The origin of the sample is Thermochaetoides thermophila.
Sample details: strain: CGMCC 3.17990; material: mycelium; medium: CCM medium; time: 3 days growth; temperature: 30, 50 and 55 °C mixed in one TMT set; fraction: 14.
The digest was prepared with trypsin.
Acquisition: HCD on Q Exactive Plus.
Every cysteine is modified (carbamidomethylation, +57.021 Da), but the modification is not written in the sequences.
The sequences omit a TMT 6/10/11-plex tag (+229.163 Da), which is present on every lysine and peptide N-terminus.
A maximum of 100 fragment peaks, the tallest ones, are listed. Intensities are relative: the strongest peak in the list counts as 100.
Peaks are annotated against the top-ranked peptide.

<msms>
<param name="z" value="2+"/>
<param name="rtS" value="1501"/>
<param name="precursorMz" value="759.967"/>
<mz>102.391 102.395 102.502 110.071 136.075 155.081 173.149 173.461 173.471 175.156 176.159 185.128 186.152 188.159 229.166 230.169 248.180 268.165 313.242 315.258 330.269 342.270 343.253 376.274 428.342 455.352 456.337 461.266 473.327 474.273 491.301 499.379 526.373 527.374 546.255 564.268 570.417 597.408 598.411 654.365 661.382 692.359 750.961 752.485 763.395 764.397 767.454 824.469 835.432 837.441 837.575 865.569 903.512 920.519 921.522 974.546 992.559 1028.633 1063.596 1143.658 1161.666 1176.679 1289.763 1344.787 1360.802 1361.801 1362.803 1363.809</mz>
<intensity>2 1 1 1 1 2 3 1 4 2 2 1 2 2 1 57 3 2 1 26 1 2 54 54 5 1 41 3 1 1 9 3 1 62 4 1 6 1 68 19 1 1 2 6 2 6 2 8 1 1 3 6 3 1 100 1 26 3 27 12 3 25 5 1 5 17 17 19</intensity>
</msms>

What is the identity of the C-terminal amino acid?
Residue: lysine (K).

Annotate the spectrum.
376.274 y1, 491.301 y2, 654.365 y3, 767.454 y4, 824.469 y5, 921.522 y6, 461.266 y6++, 992.559 y7, 1063.596 y8, 1176.679 y9, 343.253 b1, 456.337 b2, 527.374 b3, 598.411 b4, 752.485 b6, 865.569 b7, 1028.633 b8, 1143.658 b9, 474.273 y2-NH3, 903.512 y6-H2O, 974.546 y7-H2O, 315.258 a1, 428.342 a2, 499.379 a3, 570.417 a4, 837.575 a7, 750.961 precursor-H2O++, 155.081 PG internal, 185.128 IA internal, 268.165 PGI internal, 546.255 PGIYD internal, 136.075 imm(Y), 230.169 cleaved tag

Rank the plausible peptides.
{"IIAAPGIYDK": "99%"}

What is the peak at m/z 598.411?
mz=598.411; ion=b4; description=the first 4 residues (IIAA), charge 1+